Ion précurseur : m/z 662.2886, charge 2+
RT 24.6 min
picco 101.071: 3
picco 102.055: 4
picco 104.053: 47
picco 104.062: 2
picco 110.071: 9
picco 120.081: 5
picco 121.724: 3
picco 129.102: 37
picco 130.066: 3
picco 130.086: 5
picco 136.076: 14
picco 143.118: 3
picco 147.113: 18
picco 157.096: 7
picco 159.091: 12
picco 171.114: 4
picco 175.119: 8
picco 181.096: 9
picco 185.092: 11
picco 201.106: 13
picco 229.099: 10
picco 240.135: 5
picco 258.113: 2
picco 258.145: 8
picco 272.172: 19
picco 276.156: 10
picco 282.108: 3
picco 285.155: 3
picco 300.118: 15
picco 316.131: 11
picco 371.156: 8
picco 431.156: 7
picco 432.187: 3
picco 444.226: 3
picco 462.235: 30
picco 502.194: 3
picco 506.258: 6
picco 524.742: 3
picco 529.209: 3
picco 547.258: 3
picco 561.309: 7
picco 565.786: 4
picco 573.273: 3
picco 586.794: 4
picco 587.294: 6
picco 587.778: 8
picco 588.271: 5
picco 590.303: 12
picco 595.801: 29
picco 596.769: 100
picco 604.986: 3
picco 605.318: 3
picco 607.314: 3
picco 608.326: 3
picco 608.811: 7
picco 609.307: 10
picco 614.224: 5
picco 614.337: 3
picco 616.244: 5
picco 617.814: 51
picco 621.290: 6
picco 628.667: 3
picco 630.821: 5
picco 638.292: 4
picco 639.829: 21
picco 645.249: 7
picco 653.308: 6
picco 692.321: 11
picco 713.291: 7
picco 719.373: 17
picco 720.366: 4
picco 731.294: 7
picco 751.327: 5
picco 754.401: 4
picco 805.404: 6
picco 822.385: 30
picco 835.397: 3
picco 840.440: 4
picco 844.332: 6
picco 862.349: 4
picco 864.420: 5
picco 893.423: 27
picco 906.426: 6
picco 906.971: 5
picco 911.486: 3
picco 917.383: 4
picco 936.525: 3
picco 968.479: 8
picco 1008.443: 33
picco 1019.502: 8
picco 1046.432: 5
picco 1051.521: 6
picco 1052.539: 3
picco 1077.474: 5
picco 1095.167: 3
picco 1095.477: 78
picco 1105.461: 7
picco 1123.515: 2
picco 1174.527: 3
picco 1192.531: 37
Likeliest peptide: MPSDACGTVWEK (0.99)
Mass error: -0.7 ppm | Explained intensity: 58% | Cleavages seen: 10 of 11 | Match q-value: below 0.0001 | Taxon: Akkermansia muciniphila | Order not shown by the fragments: G7-T8
Ions assigned:
mz,ion
102.055,E immonium
104.053,M immonium
129.102,y1-H2O
130.086,y1-NH3
147.113,y1
157.096,PS-CO internal
159.091,W immonium
185.092,PS internal
201.106,a2
229.099,b2
258.145,y2-H2O
276.156,y2
282.108,PSD-H2O internal
300.118,PSD internal
316.131,b3
371.156,PSDA internal
431.156,b4
444.226,y3-H2O
462.235,y3
502.194,b5
561.309,y4
596.769,y11 2+
719.373,y6
822.385,y7
844.332,b9-H2O
862.349,b9
893.423,y8
1008.443,y9
1077.474,y10-H2O
1095.477,y10
1174.527,y11-H2O
1192.531,y11

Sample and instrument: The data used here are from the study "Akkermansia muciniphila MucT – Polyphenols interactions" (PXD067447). In terms of species, the sample is from Akkermansia muciniphila ATCC BAA-835. Recorded for this sample: strain: MucT (ATCC BAA-835); material: cells; medium: basal medium; treatment: vehicle control; time: 12 h. The digest was prepared with trypsin. Fragmentation was carried out by HCD, with Orbitrap Exploris 480 as the instrument.